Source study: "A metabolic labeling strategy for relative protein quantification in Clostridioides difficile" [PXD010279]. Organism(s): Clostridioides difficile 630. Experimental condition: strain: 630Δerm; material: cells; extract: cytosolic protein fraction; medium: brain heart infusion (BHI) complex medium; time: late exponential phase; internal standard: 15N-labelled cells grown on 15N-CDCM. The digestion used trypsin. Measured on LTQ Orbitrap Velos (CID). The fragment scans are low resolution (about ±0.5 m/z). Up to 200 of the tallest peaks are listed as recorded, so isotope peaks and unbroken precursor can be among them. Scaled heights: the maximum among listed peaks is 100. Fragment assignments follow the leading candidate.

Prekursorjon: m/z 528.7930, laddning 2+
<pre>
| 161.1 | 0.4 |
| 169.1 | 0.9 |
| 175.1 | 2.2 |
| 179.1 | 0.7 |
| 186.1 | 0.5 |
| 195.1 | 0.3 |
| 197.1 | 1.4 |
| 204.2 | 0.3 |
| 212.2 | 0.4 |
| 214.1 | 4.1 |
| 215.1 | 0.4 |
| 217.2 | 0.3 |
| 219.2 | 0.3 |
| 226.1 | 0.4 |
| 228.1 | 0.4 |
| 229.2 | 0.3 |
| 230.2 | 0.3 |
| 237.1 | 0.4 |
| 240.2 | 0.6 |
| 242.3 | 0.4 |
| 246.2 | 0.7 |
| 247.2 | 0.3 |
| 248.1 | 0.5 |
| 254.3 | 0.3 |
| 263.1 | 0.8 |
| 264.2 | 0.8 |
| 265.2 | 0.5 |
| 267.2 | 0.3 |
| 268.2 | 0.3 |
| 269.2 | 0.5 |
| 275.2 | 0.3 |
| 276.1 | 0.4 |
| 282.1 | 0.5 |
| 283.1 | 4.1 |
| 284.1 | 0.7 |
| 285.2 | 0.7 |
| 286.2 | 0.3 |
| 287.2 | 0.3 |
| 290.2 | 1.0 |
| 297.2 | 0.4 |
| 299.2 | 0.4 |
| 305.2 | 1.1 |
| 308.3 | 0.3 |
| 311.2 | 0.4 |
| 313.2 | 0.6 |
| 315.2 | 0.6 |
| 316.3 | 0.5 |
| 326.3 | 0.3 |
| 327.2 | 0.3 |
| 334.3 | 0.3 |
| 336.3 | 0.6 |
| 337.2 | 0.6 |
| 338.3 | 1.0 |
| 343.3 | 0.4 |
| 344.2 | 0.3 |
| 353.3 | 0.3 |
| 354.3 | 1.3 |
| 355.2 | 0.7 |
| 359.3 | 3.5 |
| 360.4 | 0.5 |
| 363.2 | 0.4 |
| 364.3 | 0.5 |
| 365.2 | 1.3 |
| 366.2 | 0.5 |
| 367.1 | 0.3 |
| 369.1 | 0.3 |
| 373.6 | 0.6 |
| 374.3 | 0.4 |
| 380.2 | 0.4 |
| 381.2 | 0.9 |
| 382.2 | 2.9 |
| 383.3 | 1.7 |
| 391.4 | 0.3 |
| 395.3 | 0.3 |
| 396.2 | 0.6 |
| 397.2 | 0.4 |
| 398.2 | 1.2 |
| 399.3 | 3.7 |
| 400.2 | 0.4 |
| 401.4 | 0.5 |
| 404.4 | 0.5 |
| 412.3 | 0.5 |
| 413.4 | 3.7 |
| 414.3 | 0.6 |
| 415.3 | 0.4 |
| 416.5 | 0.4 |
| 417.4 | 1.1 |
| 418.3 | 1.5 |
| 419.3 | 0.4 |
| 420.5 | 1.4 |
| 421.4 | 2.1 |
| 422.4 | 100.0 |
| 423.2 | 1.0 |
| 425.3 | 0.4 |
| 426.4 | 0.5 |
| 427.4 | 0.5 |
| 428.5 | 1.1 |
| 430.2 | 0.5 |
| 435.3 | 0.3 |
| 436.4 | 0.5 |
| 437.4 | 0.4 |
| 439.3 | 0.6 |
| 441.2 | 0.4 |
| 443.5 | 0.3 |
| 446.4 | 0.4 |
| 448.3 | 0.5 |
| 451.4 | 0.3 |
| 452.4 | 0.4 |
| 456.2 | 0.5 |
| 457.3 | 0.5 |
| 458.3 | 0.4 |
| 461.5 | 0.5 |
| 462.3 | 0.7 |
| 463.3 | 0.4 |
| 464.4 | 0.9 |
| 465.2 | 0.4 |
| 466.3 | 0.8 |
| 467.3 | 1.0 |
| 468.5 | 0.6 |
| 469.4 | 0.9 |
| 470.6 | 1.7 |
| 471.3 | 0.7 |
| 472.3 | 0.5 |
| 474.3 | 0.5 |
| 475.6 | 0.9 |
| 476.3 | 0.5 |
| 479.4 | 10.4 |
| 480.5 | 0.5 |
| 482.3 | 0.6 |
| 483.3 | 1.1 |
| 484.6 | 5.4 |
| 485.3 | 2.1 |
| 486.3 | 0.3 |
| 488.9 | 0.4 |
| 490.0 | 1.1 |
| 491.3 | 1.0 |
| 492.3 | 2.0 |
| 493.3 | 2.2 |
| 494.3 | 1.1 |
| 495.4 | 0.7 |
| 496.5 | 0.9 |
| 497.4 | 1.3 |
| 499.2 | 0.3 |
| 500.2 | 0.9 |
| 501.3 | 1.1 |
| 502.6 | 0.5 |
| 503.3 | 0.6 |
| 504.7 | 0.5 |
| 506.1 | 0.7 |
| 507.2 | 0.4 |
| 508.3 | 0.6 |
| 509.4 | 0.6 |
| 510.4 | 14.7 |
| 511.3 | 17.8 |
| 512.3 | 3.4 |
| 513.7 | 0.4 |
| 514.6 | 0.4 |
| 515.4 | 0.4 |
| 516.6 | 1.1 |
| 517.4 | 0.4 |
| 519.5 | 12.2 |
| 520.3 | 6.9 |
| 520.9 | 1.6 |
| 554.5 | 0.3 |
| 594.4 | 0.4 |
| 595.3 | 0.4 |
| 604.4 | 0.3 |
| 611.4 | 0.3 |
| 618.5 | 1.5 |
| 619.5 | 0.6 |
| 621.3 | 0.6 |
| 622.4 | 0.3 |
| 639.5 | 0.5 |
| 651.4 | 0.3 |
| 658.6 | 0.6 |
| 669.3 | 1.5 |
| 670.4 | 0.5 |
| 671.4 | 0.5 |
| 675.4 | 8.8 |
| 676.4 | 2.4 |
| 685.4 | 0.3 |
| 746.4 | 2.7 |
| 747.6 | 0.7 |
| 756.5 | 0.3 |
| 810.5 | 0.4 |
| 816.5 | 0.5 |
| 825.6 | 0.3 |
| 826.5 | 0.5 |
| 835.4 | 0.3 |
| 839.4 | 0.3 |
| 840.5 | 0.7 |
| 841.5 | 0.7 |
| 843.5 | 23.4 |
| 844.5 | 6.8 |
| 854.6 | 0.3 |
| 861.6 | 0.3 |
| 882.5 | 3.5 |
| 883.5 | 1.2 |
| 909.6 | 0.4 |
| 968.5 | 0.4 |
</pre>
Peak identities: 175.1 = y1, 214.1 = b2, 283.1 = a3, 382.2 = b4, 413.4 = y8-H2O^2, 421.4 = b5-H2O, 422.4 = y8^2, 479.4 = y9^2, 519.5 = prec-H2O^2, 675.4 = y6, 676.4 = y6 isotope, 746.4 = y7, 747.6 = y7 isotope, 843.5 = y8, 844.5 = y8 isotope, 882.5 = b9, 883.5 = b9 isotope
Hits:
1. VNPAGSIKDR (99%)
PTMs: none
Chemical formula: C44H77N15O15
Bonds covered: 5 of 9
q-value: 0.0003
Stretches of unproven order: G5-D9